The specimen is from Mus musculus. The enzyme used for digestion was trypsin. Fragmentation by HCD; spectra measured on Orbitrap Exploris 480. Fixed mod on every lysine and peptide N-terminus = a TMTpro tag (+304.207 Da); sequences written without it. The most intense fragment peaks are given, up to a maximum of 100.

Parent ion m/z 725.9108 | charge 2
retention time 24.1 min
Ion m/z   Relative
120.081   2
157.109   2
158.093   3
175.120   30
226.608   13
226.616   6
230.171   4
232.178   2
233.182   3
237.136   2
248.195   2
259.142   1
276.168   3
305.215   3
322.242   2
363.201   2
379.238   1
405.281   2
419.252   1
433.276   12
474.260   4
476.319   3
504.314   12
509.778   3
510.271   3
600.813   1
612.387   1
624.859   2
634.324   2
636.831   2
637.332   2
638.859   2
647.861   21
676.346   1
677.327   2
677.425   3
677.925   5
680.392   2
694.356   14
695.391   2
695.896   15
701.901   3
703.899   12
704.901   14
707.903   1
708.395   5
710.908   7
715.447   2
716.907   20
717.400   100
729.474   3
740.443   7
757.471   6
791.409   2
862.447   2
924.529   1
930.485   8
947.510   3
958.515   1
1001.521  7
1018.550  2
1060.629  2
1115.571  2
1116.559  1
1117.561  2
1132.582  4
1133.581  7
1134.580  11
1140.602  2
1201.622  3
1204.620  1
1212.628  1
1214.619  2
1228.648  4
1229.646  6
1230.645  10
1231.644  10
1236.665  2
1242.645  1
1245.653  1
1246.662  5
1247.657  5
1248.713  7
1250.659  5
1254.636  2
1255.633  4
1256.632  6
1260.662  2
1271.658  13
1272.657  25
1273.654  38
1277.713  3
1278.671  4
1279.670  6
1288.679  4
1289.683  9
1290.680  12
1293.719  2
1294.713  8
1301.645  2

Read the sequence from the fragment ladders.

Precursor (2+) at m/z 725.9108: neutral mass 1449.807 Da.

Stepping through the y ions from the C-terminus, beginning from water plus a proton (19.018):
y1 175.120: +156.102 = R
y2 276.168: +101.048 = T
y3 363.201: +87.033 = S
y4 510.271: +147.070 = F
y6 694.356: +184.085 = perhaps P + S (order unknown)
y8 947.510: +253.154 = perhaps P + R (order unknown)
y9 1018.550: +71.040 = A
Mass difference, last y ion to MH+: 432.26 = Q with the terminal +304.21

From the N-terminus, the b series, with one proton (1.007) as its origin:
b1 433.276: +432.269 = Q with the terminal +304.21
b2 504.314: +71.038 = A
b4 757.471: +253.157 = perhaps P + R (order unknown)

What the steps support is QA<gap 253.157><gap 184.085>FSTR; they leave the rest open.

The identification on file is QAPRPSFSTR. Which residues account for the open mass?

- PR: calculated 253.154, observed 253.157
- PS: calculated 184.085, observed 184.085
Total: 1449.801 Da calculated, 1449.807 Da from the precursor.

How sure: near certain, 99%
Interpreted peaks: imm F = 120.08, y1-H2O = 157.11, y1-NH3 = 158.09, y1 = 175.12, y2-NH3 = 259.14, y2 = 276.17, tag ion = 305.22, y3 = 363.20, a1 = 405.28, b5-NH3++ = 419.25, b1 = 433.28, y8++ = 474.26, a2 = 476.32, b2 = 504.31, y9++ = 509.78, y4 = 510.27, b9++ = 638.86, y6-H2O = 676.35, y6-NH3 = 677.33, y6 = 694.36, parent-H2O++ = 716.91, parent-NH3++ = 717.40, a4 = 729.47, b4-NH3 = 740.44, b4 = 757.47, b6-NH3 = 924.53, y8-NH3 = 930.49, y8 = 947.51, y9-NH3 = 1001.52, y9 = 1018.55